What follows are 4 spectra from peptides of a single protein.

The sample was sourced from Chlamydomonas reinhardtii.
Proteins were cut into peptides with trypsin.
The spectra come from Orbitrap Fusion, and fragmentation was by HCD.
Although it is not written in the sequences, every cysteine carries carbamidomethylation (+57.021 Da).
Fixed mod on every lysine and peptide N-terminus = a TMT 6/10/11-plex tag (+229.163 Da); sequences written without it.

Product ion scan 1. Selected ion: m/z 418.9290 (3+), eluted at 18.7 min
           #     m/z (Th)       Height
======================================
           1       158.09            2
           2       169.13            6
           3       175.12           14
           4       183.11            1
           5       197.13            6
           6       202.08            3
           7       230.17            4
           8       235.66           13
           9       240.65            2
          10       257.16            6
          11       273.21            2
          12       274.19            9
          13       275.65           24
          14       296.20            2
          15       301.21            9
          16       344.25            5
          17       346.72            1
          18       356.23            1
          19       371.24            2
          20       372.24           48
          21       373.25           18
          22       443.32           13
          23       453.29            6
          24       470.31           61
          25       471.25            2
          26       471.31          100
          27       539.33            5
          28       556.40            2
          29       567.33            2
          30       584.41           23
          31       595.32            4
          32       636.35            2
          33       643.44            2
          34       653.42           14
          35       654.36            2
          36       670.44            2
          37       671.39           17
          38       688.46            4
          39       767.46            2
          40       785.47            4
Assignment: AAVLSNPVVR, almost certain, 99%
Peak identities: b3 471.31; y4 470.31; b2 372.24; y3 373.25; y6 671.39; b5-H2O 653.42; y1 175.12; a3 443.32; y4^2+ 235.66; y2 274.19; b1 301.21; internal PV-CO 169.13; internal PV 197.13; y2-NH3 257.16; a2 344.25; whole tag 230.17; b6 785.47; internal SN 202.08; y5-NH3 567.33; a1 273.21; y6-NH3 654.36; b6-H2O 767.46; internal PVV 296.20; y1-NH3 158.09; y3-NH3 356.23

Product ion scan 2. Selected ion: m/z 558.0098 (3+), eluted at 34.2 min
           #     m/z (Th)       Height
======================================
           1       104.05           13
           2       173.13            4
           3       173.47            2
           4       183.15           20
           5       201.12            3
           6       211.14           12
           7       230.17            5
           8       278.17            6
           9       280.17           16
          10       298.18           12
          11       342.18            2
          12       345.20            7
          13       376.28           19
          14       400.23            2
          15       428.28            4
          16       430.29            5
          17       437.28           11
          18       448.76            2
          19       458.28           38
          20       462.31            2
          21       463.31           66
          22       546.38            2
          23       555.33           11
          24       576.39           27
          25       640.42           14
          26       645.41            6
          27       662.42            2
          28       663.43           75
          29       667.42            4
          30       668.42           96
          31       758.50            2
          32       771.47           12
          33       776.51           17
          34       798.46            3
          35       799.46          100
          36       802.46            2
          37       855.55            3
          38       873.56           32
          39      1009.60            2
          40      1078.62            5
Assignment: DIPIMPLSLSK, almost certain, 99%
Peak identities: b5 799.46; b4 668.42; y4 663.43; y2 463.31; b2 458.28; y6 873.56; y3 576.39; internal IP-CO 183.15; y1 376.28; y5 776.51; internal PLS-H2O 280.17; a4 640.42; imm. M 104.05; a5 771.47; internal IP 211.14; internal PLS 298.18; y6^2+ 437.28; b3 555.33; b1 345.20; y4-H2O 645.41; b8-H2O 1078.62; whole tag 230.17; a2 430.29; y6-H2O^2+ 428.28; internal LS-CO 173.13; y6-H2O 855.55; internal LS 201.12; internal PIM 342.18; b7 1009.60; y5-H2O 758.50

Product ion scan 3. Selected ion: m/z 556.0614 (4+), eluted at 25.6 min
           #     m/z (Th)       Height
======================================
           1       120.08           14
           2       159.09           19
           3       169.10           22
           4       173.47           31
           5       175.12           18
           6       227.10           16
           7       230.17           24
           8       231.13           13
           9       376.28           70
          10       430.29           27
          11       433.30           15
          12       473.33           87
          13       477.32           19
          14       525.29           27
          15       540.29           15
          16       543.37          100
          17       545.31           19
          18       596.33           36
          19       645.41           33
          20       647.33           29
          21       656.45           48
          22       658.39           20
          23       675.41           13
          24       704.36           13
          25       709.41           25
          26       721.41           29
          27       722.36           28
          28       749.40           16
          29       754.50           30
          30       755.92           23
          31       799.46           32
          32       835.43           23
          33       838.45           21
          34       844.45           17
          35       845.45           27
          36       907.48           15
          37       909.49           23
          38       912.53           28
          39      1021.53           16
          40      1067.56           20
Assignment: SILLQGSPESAAELAGGHVR, almost certain, 99%
Peak identities: b3 543.37; b4 656.45; y6 596.33; y13^2+ 647.33; b2 430.29; y5 525.29; y7 709.41; whole tag 230.17; y9 909.49; y8 838.45; y11 1067.56; y1 175.12

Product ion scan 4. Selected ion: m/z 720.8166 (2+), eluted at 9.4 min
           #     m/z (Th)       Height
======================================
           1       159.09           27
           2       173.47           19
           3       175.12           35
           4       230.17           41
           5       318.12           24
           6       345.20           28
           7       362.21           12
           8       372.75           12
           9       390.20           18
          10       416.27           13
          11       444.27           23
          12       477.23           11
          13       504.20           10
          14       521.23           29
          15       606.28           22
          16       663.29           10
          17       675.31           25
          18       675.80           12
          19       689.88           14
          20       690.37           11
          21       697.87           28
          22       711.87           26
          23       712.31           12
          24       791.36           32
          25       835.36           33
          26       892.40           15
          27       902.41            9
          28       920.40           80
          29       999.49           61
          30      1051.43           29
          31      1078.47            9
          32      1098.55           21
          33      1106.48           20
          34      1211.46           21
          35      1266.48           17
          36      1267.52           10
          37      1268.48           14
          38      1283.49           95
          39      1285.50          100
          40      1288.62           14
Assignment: CSEGQEWCR, almost certain, 99%
Peak identities: b6 920.40; whole tag 230.17; y1 175.12; y6 835.36; b5 791.36; y8 1051.43; y3 521.23; imm. W 159.09; y2-NH3 318.12; b3 606.28; b7 1106.48; b1 390.20; a6 892.40; a1 362.21; b2 477.23; b4 663.29; y3-NH3 504.20

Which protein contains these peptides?
G8 domain-containing protein (CHLRE_06g279700v5, A0A2K3DPJ3).